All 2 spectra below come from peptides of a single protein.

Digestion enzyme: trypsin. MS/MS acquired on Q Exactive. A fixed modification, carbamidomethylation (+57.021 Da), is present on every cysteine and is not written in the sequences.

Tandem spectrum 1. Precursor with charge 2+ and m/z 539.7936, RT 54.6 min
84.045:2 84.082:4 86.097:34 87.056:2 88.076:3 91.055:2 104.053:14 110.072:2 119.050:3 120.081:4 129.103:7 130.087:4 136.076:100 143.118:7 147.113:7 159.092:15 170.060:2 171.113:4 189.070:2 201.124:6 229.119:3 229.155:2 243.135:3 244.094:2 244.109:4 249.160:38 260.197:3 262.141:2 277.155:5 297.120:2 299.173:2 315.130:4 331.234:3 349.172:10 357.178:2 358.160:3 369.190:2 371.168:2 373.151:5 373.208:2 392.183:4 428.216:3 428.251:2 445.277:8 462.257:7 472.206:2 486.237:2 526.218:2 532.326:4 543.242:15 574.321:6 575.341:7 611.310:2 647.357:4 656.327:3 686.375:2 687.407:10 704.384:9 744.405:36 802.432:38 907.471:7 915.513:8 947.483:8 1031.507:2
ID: YLDLENALK 99%
Peak identities: 147.113 [y1], 260.197 [y2], 331.234 [y3], 445.277 [y4], 574.321 [y5], 687.407 [y6], 802.432 [y7], 915.513 [y8], 277.155 [b2], 392.183 [b3], 129.103 [y1-H2O], 130.087 [y1-NH3], 428.251 [y4-NH3], 249.160 [a2], 201.124 [int LD-CO], 229.119 [int LD], 243.135 [int LE], 244.094 [int EN], 297.120 [int ENA-H2O], 299.173 [int NAL], 315.130 [int ENA], 357.178 [int LEN], 358.160 [int DLE], 428.216 [int LENA], 472.206 [int DLEN], 84.045 [Imm-E-H2O], 84.082 [Imm-K-NH3], 86.097 [Imm-L/I], 87.056 [Imm-N], 136.076 [Imm-Y]
Another precursor seems to contribute: MGWEIISDK (2+), giving 189.070 [b2], 262.141 [y2], 349.172 [y3], 462.257 [y4], 575.341 [y5], 704.384 [y6], 947.483 [y8]

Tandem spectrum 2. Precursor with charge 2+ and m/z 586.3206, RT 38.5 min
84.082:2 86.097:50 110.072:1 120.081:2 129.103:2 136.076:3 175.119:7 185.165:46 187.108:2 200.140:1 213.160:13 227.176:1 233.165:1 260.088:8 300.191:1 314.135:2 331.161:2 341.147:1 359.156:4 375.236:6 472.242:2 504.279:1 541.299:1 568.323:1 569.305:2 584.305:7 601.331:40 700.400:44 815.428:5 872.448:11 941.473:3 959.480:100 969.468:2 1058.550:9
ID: IVSGDVPESLR 99%
Peak identities: 175.119 [y1], 375.236 [y3], 504.279 [y4], 601.331 [y5], 700.400 [y6], 815.428 [y7], 872.448 [y8], 959.480 [y9], 1058.550 [y10], 213.160 [b2], 300.191 [b3], 472.242 [b5], 584.305 [y5-NH3], 941.473 [y9-H2O], 185.165 [a2], 187.108 [int VS], 260.088 [int SGD], 314.135 [int PES], 359.156 [int VSGD], 86.097 [Imm-L/I]

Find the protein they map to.
Chaperone protein ClpB (clpB, A0AAE6ITN5, Treponema phagedenis).

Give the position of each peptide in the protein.
IVSGDVPESLR (223-233), YLDLENALK (563-571).

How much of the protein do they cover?
2% of the protein: 20 of 860 residues.